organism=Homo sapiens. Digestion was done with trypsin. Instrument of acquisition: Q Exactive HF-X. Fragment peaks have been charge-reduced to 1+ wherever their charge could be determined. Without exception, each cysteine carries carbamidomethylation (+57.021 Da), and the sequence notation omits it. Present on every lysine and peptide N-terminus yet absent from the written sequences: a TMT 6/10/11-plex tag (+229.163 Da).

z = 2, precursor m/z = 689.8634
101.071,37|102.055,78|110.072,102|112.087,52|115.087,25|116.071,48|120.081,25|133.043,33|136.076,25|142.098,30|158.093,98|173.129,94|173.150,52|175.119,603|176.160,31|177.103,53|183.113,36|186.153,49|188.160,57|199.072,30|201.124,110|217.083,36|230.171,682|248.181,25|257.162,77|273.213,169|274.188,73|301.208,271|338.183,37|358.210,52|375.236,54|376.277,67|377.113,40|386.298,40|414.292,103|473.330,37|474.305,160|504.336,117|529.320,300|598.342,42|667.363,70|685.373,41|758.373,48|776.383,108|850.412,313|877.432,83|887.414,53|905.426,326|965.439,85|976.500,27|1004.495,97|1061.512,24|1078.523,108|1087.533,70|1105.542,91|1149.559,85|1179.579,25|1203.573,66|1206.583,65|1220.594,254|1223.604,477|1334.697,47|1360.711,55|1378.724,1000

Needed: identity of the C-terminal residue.
R, arginine.

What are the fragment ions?
* 102.055 = imm. E
* 112.087 = imm. R-NH3
* 133.043 = imm. C(cam)
* 158.093 = y1-NH3
* 173.129 = int VT-CO
* 175.119 = y1
* 183.113 = int VT-H2O
* 199.072 = int SE-H2O
* 201.124 = int VT
* 217.083 = int SE
* 230.171 = tag ion
* 257.162 = y2-NH3
* 273.213 = a1
* 274.188 = y2
* 301.208 = b1
* 358.210 = y3-NH3
* 375.236 = y3
* 377.113 = int CSE
* 386.298 = a2
* 414.292 = b2
* 474.305 = y4
* 529.320 = b3
* 758.373 = b5-H2O
* 776.383 = b5
* 850.412 = y7
* 877.432 = a6
* 887.414 = b6-H2O
* 905.426 = b6
* 965.439 = y8
* 976.500 = a7
* 1004.495 = b7
* 1078.523 = y9
* 1087.533 = b8-H2O
* 1105.542 = b8
* 1378.724 = precursor

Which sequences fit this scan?
ALDCSEVTVR
P(correct): 99%

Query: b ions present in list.
b1, b2, b3, b5, b6, b7 and b8.

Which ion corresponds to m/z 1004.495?
The peak at m/z 1004.495 belongs to b7, i.e. the first 7 residues (ALDCSEV), charge 1+.

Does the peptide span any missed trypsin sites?
The peptide contains none.